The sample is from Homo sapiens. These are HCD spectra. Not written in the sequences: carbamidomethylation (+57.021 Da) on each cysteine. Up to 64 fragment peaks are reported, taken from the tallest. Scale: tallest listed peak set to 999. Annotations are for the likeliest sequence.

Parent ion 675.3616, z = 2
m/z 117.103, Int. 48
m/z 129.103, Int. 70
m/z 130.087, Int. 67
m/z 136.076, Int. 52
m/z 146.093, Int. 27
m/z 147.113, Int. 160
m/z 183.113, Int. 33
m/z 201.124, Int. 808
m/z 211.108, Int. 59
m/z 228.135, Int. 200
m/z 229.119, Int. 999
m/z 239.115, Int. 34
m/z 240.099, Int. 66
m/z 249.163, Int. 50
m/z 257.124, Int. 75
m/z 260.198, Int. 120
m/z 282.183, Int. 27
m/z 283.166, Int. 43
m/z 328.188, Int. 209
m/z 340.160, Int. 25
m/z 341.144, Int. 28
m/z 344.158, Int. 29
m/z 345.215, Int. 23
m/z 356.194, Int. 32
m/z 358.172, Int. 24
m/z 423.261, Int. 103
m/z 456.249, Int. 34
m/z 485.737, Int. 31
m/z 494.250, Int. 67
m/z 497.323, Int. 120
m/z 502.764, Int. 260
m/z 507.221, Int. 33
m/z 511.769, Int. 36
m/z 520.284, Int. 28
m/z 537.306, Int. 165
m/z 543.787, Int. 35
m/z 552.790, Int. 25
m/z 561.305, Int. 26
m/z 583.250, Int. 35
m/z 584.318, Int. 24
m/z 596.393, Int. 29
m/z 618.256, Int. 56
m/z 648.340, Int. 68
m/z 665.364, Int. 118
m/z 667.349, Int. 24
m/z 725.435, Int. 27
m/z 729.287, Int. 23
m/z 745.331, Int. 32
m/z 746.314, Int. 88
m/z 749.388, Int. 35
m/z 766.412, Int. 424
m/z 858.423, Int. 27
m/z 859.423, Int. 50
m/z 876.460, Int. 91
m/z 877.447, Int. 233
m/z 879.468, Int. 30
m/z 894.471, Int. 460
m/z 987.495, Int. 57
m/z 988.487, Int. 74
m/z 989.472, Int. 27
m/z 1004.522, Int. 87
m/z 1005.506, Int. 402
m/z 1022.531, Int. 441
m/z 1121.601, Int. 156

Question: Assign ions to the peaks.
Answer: 129.10 = y1-H2O, 130.09 = y1-NH3, 136.08 = Imm-Y, 147.11 = y1, 201.12 = a2, 211.11 = b2-H2O, 228.14 = internal-VQ, 229.12 = b2, 257.12 = internal-QQ, 260.20 = y2, 328.19 = b3, 340.16 = internal-QQT-H2O, 344.16 = internal-TQN, 356.19 = internal-VQQ, 358.17 = internal-QQT, 423.26 = y3, 456.25 = b4, 502.76 = y8-H2O++, 507.22 = internal-TQNY, 511.77 = y8++, 520.28 = y4-NH3, 537.31 = y4, 552.79 = y9-NH3++, 561.31 = y9++, 648.34 = y5-NH3, 665.36 = y5, 667.35 = b6-H2O, 749.39 = y6-NH3, 766.41 = y6, 876.46 = y7-H2O, 877.45 = y7-NH3, 894.47 = y7, 1004.52 = y8-H2O, 1005.51 = y8-NH3, 1022.53 = y8, 1121.60 = y9

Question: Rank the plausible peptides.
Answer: DLVQQTQNYLK (high, 99%)

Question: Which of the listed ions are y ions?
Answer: y1, y2, y3, y4, y5, y6, y7, y8 and y9.

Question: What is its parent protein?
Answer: Phosphatidylinositol-3,5-bisphosphate 3-phosphatase MTMR14 (MTMR14, Q8NCE2), residues 302 to 312.

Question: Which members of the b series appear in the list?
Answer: b2, b3 and b4.